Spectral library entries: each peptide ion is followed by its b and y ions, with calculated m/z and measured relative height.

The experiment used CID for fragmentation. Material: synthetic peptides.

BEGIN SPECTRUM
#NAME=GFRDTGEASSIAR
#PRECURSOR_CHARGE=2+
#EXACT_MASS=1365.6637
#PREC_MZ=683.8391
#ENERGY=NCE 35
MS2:
1192.5593  40.5 b12
1162.5811  0.7 y11
1121.5222  23.6 b11
1008.4381  25.1 b10
1006.4800  71.9 y10
921.4061  11.7 b9
891.4531  100.0 y9
834.3741  14.1 b8
790.4053  56.2 y8
763.3369  60.2 b7
733.3839  14.1 y7
655.3284  7.2 y12 2+
634.2944  9.6 b6
604.3413  95.1 y6
581.7942  9.9 y11 2+
577.2729  5.5 b5
561.2647  3.2 b11 2+
533.3042  25.4 y5
504.7227  1.8 b10 2+
476.2252  48.1 b4
461.2067  2.2 b9 2+
446.2722  11.5 y4
446.2302  11.5 y9 2+
417.6907  3.8 b8 2+
382.1721  1.0 b7 2+
367.1956  0.9 y7 2+
361.1983  17.8 b3
359.2401  5.7 y3
246.1561  4.6 y2
205.0972  2.6 b2
END SPECTRUM

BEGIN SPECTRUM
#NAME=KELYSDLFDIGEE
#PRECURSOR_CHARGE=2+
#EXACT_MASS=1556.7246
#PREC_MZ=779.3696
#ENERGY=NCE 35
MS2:
1429.6370  0.1 y12
1410.6787  9.9 b12
1300.5944  2.0 y11
1281.6361  13.9 b11
1224.6146  100.0 b10
1187.5103  7.7 y10
1111.5306  33.2 b9
1024.4469  13.8 y9
996.5037  56.4 b8
937.4149  5.3 y8
849.4352  34.8 b7
822.3880  6.5 y7
736.3512  10.7 b6
709.3039  25.8 y6
705.8430  36.9 b12 2+
641.3217  6.3 b11 2+
621.3243  7.3 b5
612.8110  6.8 b10 2+
562.2355  26.5 y5
556.2689  2.2 b9 2+
534.2922  15.5 b4
447.2086  14.1 y4
425.2213  0.2 b7 2+
371.2289  4.7 b3
334.1245  21.1 y3
277.1030  3.1 y2
258.1448  1.9 b2
END SPECTRUM

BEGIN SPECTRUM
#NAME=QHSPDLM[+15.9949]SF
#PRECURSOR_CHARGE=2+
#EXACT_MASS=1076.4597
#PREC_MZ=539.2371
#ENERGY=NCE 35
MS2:
949.4084  0.9 y8
912.3880  15.6 b8
825.3560  100.0 b7
812.3495  6.3 y7
725.3174  10.4 y6
678.3206  29.8 b6
628.2647  1.6 y5
565.2365  7.1 b5
513.2377  15.5 y4
475.2078  2.7 y8 2+
456.6976  68.5 b8 2+
450.2096  0.4 b4
413.1816  29.9 b7 2+
400.1537  31.1 y3
353.1568  8.1 b3
283.1219  0.3 b5 2+
266.1248  4.5 b2
253.1183  83.3 y2
166.0863  20.4 y1
END SPECTRUM

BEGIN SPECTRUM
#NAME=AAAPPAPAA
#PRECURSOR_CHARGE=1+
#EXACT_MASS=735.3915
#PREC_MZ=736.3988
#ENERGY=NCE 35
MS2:
665.3617  0.8 y8
647.3511  16.2 b8
594.3246  80.6 y7
576.3140  2.5 b7
523.2875  100.0 y6
479.2613  32.9 b6
426.2347  1.6 y5
408.2242  3.7 b5
329.1819  3.6 y4
311.1714  0.7 b4
258.1448  0.8 y3
END SPECTRUM

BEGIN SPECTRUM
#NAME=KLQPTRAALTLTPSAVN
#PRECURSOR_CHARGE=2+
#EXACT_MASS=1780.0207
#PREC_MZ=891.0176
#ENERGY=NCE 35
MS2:
1652.9330  0.8 y16
1648.9745  0.1 b16
1549.9060  0.8 b15
1539.8489  0.9 y15
1478.8689  0.5 b14
1411.7904  10.2 y14
1391.8369  0.4 b13
1314.7375  0.2 y13
1294.7842  49.0 b12
1213.6899  1.2 y12
1193.7365  34.8 b11
1080.6523  8.6 b10
1057.5887  0.4 y11
986.5517  0.9 y10
979.6047  21.8 b9
915.5146  1.8 y9
866.5207  7.0 b8
824.9908  100.0 b16 2+
802.4305  8.6 y8
795.4835  2.7 b7
775.4567  34.7 b15 2+
770.4281  1.6 y15 2+
739.9381  8.7 b14 2+
724.4464  5.5 b6
706.3988  1.3 y14 2+
701.3828  3.6 y7
696.4221  2.9 b13 2+
647.8957  12.7 b12 2+
607.3486  0.4 y12 2+
597.3719  2.6 b11 2+
588.2988  15.1 y6
568.3453  0.8 b5
490.3060  0.4 b9 2+
487.2511  30.7 y5
467.2976  0.4 b4
433.7640  0.7 b8 2+
390.1983  0.9 y4
370.2449  1.6 b3
303.1663  0.3 y3
END SPECTRUM